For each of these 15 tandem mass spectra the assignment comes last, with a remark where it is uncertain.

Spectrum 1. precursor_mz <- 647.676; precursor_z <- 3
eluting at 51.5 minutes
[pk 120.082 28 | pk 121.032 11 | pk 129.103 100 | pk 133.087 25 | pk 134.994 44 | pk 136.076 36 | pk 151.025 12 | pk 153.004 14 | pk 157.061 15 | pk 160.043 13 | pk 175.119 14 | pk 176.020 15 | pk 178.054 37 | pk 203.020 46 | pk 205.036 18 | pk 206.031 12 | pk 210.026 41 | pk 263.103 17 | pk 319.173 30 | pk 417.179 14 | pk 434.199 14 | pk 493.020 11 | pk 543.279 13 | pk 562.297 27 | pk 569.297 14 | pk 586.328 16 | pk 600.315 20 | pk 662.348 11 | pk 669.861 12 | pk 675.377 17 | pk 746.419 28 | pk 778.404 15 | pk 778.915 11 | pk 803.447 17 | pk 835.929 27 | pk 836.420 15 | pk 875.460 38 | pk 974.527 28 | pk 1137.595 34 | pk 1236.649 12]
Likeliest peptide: [Carbamyl]-VKDFATVYVEAIKDSGR
Certainty: fair
Not ruled out: VK[Carbamyl]DFATVYVEAIKDSGR - speculative
These differ only in where the modification sits.
Protein: Apolipoprotein A-I (APOA1, P15497)
Interpreted peaks for the leading candidate: 120.082 [imm F]; 136.076 [imm Y]; 175.119 [y1]; 263.103 [int. DF]; 319.173 [y3]; 417.179 [y4-NH3]; 434.199 [y4]; 562.297 [y5]; 569.297 [y10++]; 600.315 [y16+++]; 675.377 [y6]; 746.419 [y7]; 778.404 [y14++]; 835.929 [y15++]; 875.460 [y8]; 974.527 [y9]; 1137.595 [y10]; 1236.649 [y11]

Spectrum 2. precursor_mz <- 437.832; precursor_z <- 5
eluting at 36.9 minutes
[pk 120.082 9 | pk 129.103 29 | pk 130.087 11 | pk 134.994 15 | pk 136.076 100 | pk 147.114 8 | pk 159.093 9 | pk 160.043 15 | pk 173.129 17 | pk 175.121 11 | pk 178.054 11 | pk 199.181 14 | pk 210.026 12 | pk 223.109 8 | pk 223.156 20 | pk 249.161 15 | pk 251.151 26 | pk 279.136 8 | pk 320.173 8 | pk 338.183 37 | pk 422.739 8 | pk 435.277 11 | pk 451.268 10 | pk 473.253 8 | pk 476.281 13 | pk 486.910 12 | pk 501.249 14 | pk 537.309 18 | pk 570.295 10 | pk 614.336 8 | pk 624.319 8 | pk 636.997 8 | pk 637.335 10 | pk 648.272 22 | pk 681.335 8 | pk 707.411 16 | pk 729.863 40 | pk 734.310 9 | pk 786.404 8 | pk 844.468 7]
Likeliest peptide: LYSLHIPNC[Carbamidomethyl]DKHGLYNLK
Certainty: firm
Modified residues: carbamidomethylation on C9
Bond coverage: 10 of 17
Protein: Insulin-like growth factor-binding protein 2 (IGFBP2, P18065)
Cleavage: one end was not made by the enzyme
Interpreted peaks: 129.103 [y1-H2O]; 130.087 [y1-NH3]; 136.076 [imm Y]; 147.114 [y1]; 223.156 [int. LH-CO]; 249.161 [a2]; 251.151 [int. LH]; 320.173 [int. SLH-H2O]; 338.183 [int. SLH]; 422.739 [y7++]; 451.268 [int. SLHI]; 486.910 [y12+++]; 501.249 [int. YSLH]; 537.309 [y4]; 570.295 [y14+++]; 614.336 [b5]; 624.319 [y10++]; 636.997 [y16+++]; 637.335 [y16+++ iso1]; 681.335 [y11++]; 707.411 [y6]; 729.863 [y12++]; 786.404 [y13++]; 844.468 [y7]

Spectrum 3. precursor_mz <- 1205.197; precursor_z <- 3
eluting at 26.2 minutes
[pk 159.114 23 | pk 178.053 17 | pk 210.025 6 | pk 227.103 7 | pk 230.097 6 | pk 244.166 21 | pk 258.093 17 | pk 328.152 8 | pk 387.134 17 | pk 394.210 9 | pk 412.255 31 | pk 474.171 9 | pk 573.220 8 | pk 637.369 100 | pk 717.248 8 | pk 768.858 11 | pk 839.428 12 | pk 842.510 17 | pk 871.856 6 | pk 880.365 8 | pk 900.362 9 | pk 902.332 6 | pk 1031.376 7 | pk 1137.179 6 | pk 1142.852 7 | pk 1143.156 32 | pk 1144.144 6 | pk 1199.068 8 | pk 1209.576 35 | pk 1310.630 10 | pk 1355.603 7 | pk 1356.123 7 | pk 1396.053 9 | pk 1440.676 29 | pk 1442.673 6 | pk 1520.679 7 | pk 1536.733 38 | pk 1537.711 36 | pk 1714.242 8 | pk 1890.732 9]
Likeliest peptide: SVPC[Carbamidomethyl]ESNEANEANEANKTMPETPTGDSDPQPAPK isolated at M+1
Certainty: tentative
Not ruled out: SVPC[Carbamidomethyl]ESNEANEANEAN[Deamidated]KTMPETPTGDSDPQPAPK - speculative; SVPC[Carbamidomethyl]ESNEANEAN[Deamidated]EANKTMPETPTGDSDPQPAPK - speculative
Interpreted peaks for the leading candidate: 159.114 [a2]; 227.103 [int. PE]; 230.097 [int. PC[Carbamidomethyl]-CO]; 244.166 [y2]; 258.093 [int. PC[Carbamidomethyl]]; 328.152 [int. PET]; 387.134 [int. PC[Carbamidomethyl]E]; 394.210 [int. PQPA]; 412.255 [y4]; 573.220 [int. PTGDSD]; 637.369 [y6]; 717.248 [int. PC[Carbamidomethyl]ESNE]; 768.858 [y15++]; 839.428 [y8]; 1209.576 [y12]; 1310.630 [y13]; 1355.603 [y26++]; 1520.679 [y29++]; 1536.733 [y15]

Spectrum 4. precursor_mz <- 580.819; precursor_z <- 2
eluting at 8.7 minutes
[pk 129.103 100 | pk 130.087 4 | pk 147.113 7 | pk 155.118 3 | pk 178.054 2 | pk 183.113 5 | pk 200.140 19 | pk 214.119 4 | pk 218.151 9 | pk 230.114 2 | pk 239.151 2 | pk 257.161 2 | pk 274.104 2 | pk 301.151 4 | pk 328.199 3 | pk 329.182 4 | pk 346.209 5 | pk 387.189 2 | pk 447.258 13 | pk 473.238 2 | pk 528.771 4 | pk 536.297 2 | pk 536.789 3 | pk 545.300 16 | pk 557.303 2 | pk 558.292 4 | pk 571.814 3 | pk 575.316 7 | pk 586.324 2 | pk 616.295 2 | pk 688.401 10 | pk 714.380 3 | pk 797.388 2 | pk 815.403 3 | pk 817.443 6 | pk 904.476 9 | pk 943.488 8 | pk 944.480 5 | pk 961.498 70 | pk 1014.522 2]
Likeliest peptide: KQK[Carbamyl]ETELNK
Certainty: tentative
Not ruled out: KAQKEATEQK - speculative
More than one peptide fits the precursor and some of the fragments.
Interpreted peaks for the leading candidate: 129.103 [y1-H2O]; 130.087 [y1-NH3]; 147.113 [y1]; 239.151 [b2-H2O]; 257.161 [b2]; 557.303 [b4]; 571.814 [p-H2O++]; 586.324 [y5-H2O]; 904.476 [y7]; 1014.522 [b8]

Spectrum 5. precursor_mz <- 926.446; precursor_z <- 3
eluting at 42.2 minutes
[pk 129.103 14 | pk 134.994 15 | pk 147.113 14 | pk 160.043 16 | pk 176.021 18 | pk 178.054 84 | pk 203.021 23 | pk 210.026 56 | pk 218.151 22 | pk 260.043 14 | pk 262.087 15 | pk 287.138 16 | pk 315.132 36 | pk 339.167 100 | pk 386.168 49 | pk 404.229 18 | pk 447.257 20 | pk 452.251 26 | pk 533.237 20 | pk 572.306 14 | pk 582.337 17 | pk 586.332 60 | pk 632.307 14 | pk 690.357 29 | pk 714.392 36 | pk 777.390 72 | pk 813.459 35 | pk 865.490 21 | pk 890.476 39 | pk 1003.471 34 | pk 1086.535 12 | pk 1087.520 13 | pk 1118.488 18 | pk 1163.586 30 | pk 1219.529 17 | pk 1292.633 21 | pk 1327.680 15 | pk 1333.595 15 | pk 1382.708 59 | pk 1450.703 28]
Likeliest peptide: [Carbamyl]-GDVAFVKDQTVIQNTDGNNNEAWAK
Certainty: good
Modified residues: carbamylation on the N-terminus
Bond coverage: 12 of 24
Protein: Serotransferrin (TF, Q29443)
Interpreted peaks: 129.103 [y1-H2O]; 147.113 [y1]; 218.151 [y2]; 287.138 [a3]; 315.132 [b3]; 386.168 [b4]; 404.229 [y3]; 533.237 [b5]; 632.307 [b6]; 1003.471 [b9]; 1086.535 [b10-H2O]; 1087.520 [b20++]; 1118.488 [y10]; 1219.529 [y11]; 1333.595 [y12]

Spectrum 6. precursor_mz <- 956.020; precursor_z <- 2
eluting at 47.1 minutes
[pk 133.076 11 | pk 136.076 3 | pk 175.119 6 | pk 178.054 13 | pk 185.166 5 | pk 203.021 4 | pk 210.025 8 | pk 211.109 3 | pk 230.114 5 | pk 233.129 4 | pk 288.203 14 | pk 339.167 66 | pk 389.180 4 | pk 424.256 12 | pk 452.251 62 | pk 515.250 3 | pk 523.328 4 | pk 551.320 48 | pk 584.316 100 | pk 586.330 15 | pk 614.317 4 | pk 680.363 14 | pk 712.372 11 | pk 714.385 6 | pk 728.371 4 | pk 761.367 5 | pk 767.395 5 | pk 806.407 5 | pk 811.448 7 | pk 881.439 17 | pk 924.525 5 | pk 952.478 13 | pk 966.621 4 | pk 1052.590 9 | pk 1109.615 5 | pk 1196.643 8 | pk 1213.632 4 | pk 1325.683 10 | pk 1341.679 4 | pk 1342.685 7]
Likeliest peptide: no peptide assigned

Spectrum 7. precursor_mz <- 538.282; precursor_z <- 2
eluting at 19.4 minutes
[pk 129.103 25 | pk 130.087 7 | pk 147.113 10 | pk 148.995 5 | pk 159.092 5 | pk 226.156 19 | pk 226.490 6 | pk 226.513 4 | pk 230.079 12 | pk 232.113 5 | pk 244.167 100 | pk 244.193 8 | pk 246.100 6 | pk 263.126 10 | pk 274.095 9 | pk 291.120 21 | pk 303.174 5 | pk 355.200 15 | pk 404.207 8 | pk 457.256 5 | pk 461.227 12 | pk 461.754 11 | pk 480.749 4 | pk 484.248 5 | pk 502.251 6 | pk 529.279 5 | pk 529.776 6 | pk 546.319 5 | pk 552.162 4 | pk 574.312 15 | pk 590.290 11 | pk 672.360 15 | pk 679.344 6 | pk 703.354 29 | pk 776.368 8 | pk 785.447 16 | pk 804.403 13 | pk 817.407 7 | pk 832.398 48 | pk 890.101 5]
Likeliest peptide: H[Oxidation]HLGLEEPK
Certainty: tentative
Not ruled out: HH[Oxidation]LGLEEPK - speculative
These differ only in where the modification sits.
Interpreted peaks for the leading candidate: 129.103 [y1-H2O]; 130.087 [y1-NH3]; 147.113 [y1]; 226.156 [y2-H2O]; 244.167 [y2]; 263.126 [a2]; 291.120 [b2]; 355.200 [y3-H2O]; 404.207 [b3]; 461.227 [b4]; 461.754 [y8++]; 502.251 [y4]; 529.279 [p-H2O++]; 529.776 [p-H2O++ iso1]; 546.319 [a5]; 574.312 [b5]; 672.360 [y6]; 703.354 [b6]; 785.447 [y7]; 804.403 [a7]; 832.398 [b7]

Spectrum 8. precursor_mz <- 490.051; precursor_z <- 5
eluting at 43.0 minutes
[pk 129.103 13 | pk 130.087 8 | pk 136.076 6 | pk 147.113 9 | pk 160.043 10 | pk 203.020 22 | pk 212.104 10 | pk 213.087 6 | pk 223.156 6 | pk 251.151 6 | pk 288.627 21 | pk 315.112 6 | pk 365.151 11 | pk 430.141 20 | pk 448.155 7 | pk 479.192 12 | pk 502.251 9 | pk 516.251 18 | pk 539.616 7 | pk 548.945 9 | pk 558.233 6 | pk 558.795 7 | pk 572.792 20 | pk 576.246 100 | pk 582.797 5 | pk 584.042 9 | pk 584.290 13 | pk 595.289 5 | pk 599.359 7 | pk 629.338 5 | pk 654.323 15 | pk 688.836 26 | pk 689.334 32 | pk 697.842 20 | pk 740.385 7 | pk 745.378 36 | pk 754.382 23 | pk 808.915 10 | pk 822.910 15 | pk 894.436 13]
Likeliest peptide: LPDERGPLEHLYSLHIPNCDK
Certainty: good
Modified residues: none
Bond coverage: 8 of 20
Protein: Insulin-like growth factor-binding protein 2 (IGFBP2, P18065)
Interpreted peaks: 129.103 [y1-H2O]; 130.087 [y1-NH3]; 136.076 [imm Y]; 147.113 [y1]; 212.104 [int. PN]; 213.087 [int. PD]; 223.156 [int. HL-CO]; 251.151 [int. HL]; 288.627 [y5++]; 315.112 [int. PNC]; 365.151 [y3]; 430.141 [int. PNCD]; 479.192 [y4]; 558.233 [y5-H2O]; 572.792 [b10++]; 576.246 [y5]; 595.289 [y10++]; 629.338 [b11++]; 689.334 [y6]; 745.378 [b13-H2O++]; 754.382 [b13++]

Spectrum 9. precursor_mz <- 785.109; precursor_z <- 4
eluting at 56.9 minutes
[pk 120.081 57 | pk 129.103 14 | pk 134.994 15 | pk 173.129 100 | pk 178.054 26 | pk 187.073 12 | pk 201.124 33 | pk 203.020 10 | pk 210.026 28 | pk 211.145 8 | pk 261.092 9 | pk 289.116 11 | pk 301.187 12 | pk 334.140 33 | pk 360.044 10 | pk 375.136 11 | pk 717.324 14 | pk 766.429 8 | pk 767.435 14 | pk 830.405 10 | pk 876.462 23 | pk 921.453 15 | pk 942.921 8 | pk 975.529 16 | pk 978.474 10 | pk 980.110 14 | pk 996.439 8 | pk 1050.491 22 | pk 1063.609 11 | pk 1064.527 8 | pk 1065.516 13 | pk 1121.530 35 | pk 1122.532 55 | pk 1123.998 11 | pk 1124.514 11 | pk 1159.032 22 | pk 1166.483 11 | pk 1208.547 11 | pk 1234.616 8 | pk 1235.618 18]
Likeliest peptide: TVMENFVAFVDKCCAADDKEACFAVEGPK
Certainty: good
Modified residues: none
Bond coverage: 7 of 28
Protein: Albumin (ALB, P02769)
Interpreted peaks: 120.081 [imm F]; 129.103 [y1-H2O]; 173.129 [a2]; 187.073 [int. AD]; 201.124 [b2]; 261.092 [int. ME]; 301.187 [y3]; 375.136 [int. MEN]; 921.453 [y9]; 942.921 [y18++]; 1050.491 [y10]; 1121.530 [b10-NH3]; 1159.032 [y22++]; 1208.547 [y23++]

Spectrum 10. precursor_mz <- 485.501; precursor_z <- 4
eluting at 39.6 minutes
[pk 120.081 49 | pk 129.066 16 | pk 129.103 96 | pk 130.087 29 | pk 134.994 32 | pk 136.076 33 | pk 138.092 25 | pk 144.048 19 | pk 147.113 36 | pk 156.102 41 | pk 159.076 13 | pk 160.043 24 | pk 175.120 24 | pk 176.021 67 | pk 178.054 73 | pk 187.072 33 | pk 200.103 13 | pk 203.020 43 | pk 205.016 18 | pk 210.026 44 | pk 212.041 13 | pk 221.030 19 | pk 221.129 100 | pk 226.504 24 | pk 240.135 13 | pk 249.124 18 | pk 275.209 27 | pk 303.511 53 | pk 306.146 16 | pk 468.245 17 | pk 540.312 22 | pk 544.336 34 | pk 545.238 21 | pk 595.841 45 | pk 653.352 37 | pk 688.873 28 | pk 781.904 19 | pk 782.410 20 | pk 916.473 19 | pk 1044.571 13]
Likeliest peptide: TFGAGEADCGLRPLFEKK
Certainty: firm
Modified residues: none
Bond coverage: 9 of 17
Protein: Prothrombin (F2, P00735)
Interpreted peaks: 120.081 [imm F]; 129.103 [y1-H2O]; 130.087 [y1-NH3]; 147.113 [y1]; 221.129 [a2]; 249.124 [b2]; 275.209 [y2]; 306.146 [b3]; 544.336 [y9++]; 545.238 [b6-H2O]; 595.841 [y10++]; 653.352 [y11++]; 688.873 [y12++]; 781.904 [y14++]; 782.410 [y14++ iso1]

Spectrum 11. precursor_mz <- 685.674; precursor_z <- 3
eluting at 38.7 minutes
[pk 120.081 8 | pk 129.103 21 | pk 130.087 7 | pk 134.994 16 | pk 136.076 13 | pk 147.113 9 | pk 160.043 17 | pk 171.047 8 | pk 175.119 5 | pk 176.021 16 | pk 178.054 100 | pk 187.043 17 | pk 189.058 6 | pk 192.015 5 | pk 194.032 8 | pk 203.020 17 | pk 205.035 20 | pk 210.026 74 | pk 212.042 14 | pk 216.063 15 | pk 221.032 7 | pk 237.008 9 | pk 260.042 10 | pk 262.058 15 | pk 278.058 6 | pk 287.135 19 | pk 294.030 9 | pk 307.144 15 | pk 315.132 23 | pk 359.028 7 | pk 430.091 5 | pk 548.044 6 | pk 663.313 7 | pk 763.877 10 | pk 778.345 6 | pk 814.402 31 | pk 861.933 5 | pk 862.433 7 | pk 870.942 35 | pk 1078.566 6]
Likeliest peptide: [Carbamyl]-GDVLTGRPFYKDINEC[Carbamidomethyl]K
Certainty: fair
Interpreted peaks: 120.081 [imm F]; 129.103 [y1-H2O]; 130.087 [y1-NH3]; 136.076 [imm Y]; 147.113 [y1]; 216.063 [b2]; 287.135 [a3]; 307.144 [y2]; 315.132 [b3]; 663.313 [y5]; 763.877 [y12++]; 778.345 [y6]; 814.402 [y13++]; 861.933 [y14-H2O++]; 862.433 [y14-NH3++]; 870.942 [y14++]

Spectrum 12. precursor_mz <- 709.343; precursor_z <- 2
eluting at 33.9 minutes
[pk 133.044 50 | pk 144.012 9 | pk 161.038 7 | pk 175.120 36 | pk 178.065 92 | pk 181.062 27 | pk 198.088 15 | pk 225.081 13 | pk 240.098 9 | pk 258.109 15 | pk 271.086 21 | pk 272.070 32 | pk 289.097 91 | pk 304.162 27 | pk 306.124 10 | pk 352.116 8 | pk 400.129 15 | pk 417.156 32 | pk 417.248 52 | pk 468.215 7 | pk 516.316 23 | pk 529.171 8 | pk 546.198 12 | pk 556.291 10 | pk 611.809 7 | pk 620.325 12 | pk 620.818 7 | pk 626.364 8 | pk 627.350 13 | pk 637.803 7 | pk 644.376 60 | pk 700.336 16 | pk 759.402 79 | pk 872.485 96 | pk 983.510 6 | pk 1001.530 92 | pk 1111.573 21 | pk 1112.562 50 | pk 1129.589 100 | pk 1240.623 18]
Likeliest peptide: C[Carbamidomethyl]QQELDQVLER
Certainty: firm
Modified residues: carbamidomethylation on C1
Bond coverage: 9 of 10
Protein: Insulin-like growth factor-binding protein 2 (IGFBP2, P18065)
Cleavage: one end was not made by the enzyme
Interpreted peaks: 133.044 [a1]; 175.120 [y1]; 240.098 [int. QE-H2O]; 258.109 [int. QE]; 271.086 [b2-H2O]; 272.070 [b2-NH3]; 289.097 [b2]; 304.162 [y2]; 400.129 [b3-NH3]; 417.156 [b3]; 417.248 [y3]; 516.316 [y4]; 529.171 [b4-NH3]; 546.198 [b4]; 556.291 [y9-H2O++]; 620.325 [y10-H2O++]; 620.818 [y10-NH3++]; 626.364 [y5-H2O]; 627.350 [y5-NH3]; 644.376 [y5]; 700.336 [p-H2O++]; 759.402 [y6]; 872.485 [y7]; 983.510 [y8-H2O]; 1001.530 [y8]; 1111.573 [y9-H2O]; 1112.562 [y9-NH3]; 1129.589 [y9]; 1240.623 [y10-NH3]

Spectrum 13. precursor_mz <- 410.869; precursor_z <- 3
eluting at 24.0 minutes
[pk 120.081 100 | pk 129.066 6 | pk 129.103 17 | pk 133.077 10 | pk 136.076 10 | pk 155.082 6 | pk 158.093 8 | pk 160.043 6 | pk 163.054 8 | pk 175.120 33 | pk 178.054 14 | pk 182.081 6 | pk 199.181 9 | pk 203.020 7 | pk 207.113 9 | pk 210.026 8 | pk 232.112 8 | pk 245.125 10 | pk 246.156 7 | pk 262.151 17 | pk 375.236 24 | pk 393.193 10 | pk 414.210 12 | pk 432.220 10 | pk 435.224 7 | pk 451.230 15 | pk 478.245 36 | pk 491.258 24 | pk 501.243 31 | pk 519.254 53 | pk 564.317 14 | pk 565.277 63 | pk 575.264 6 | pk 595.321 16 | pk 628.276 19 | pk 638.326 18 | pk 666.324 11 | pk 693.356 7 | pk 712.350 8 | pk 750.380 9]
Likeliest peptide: RSTSSFSCLSR
Certainty: firm
Modified residues: none
Bond coverage: 7 of 10
Protein: Keratin, type II cytoskeletal 2 epidermal (KRT2, P35908)
Interpreted peaks: 120.081 [imm F]; 158.093 [y1-NH3]; 175.120 [y1]; 245.125 [y2-NH3]; 262.151 [y2]; 375.236 [y3]; 414.210 [b4-H2O]; 432.220 [b4]; 478.245 [y4]; 491.258 [a5]; 501.243 [b5-H2O]; 519.254 [b5]; 565.277 [y5]; 638.326 [a6]; 666.324 [b6]; 712.350 [y6]

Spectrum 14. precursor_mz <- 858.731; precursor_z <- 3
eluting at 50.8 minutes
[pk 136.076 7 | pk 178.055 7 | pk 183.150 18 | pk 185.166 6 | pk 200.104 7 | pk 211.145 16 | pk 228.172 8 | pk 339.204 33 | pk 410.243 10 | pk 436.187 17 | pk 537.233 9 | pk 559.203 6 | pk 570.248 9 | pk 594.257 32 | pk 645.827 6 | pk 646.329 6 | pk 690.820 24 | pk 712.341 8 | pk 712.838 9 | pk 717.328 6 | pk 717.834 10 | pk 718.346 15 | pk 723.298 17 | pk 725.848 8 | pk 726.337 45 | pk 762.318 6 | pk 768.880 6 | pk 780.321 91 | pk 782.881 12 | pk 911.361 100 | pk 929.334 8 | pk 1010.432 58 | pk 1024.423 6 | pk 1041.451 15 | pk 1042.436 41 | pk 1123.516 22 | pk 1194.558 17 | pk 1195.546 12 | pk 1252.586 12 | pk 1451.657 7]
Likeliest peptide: unassigned

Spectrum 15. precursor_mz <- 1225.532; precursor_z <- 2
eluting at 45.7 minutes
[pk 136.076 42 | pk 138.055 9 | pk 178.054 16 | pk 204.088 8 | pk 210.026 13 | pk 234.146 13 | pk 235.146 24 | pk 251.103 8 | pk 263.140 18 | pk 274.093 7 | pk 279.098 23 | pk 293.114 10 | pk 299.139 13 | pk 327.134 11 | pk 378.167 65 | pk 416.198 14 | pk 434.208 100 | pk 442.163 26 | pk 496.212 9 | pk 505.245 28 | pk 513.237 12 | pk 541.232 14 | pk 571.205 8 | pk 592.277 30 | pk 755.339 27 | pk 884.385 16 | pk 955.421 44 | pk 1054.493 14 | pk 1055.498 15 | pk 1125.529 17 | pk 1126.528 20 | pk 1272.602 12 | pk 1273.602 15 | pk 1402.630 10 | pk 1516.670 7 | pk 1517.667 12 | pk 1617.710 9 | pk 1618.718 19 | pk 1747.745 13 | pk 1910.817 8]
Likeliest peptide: VYDYYETDEFAVAEYSAPCSK
Certainty: good
Modified residues: none
Bond coverage: 15 of 20
Protein: Alpha-2-macroglobulin (A2M, Q7SIH1)
Interpreted peaks: 136.076 [imm Y]; 234.146 [y2]; 235.146 [a2]; 251.103 [int. YS]; 263.140 [b2]; 279.098 [int. YD]; 293.114 [int. YE]; 299.139 [int. YY-CO]; 327.134 [int. YY]; 378.167 [b3]; 416.198 [y4-H2O]; 434.208 [y4]; 442.163 [int. YDY]; 505.245 [y5]; 513.237 [a4]; 541.232 [b4]; 571.205 [int. DYYE]; 592.277 [y6]; 755.339 [y7]; 884.385 [y8]; 955.421 [y9]; 1054.493 [y10]; 1055.498 [y10 iso1]; 1125.529 [y11]; 1126.528 [y11 iso1]; 1272.602 [y12]; 1273.602 [y12 iso1]; 1516.670 [y14]; 1517.667 [y14 iso1]; 1617.710 [y15]

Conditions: Taxon: Homo sapiens. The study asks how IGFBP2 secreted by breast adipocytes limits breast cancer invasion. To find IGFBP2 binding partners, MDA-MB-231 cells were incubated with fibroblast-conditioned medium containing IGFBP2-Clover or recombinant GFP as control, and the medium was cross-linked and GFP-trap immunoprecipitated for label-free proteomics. Conditioned medium cross-linked with DTBP, GFP-trap pull-down, on-bead reduction/alkylation and trypsin digestion, C18 desalting; 50-min gradient LC-MS/MS on Q Exactive HF; label-free quantification in Proteome Discoverer 2.5. Recorded for this sample: material: conditioned medium; extract: GFP-trap immunoprecipitation after DTBP cross-linking. enzyme=trypsin. Instrument used: Q Exactive HF. Fragmentation used: HCD.